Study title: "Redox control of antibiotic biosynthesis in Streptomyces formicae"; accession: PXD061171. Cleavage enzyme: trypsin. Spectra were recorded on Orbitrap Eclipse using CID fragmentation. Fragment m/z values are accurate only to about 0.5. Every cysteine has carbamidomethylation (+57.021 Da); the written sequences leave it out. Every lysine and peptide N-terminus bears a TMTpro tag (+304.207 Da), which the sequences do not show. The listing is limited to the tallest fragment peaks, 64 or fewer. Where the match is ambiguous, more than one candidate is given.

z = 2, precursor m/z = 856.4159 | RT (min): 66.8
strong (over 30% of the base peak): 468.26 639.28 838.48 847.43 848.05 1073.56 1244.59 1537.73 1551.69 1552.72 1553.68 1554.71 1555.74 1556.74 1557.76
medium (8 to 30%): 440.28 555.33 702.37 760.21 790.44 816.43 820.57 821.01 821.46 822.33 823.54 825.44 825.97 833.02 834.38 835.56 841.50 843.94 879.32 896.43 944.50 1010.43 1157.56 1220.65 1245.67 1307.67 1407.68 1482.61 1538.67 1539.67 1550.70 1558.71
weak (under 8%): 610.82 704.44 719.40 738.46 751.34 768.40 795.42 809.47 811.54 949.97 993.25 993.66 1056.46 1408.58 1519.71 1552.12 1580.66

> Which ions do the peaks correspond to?
| m/z | ion |
|---|---|
| 440.28 | a1 |
| 468.26 | b1 |
| 555.33 | b2 |
| 639.28 | y5 |
| 702.37 | b3 |
| 751.34 | y6-NH3 |
| 768.40 | y6 |
| 816.43 | b4 |
| 821.46 | y7-H2O |
| 847.43 | prec-H2O++ |
| 879.32 | y8-NH3 |
| 896.43 | y8 |
| 944.50 | b6 |
| 1010.43 | y9 |
| 1056.46 | b7-NH3 |
| 1073.56 | b7 |
| 1157.56 | y10 |
| 1220.65 | b8 |
| 1244.59 | y11 |
| 1245.67 | y11 iso1 |
| 1307.67 | b9 |
| 1519.71 | b11-H2O |
| 1537.73 | b11 |
| 1538.67 | b11 iso1 |

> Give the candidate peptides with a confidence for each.
YSFNGAEFSTER [99%]

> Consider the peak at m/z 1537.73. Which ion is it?
m/z 1537.73, ion b11, the first 11 residues (YSFNGAEFSTE), charge 1+.

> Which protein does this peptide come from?
DUF124 domain-containing protein (KY5_5316, A0A291QFS8), residues 126 to 137.

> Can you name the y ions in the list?
y5, y6, y8, y9, y10 and y11.

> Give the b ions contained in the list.
b1, b2, b3, b4, b6, b7, b8, b9 and b11.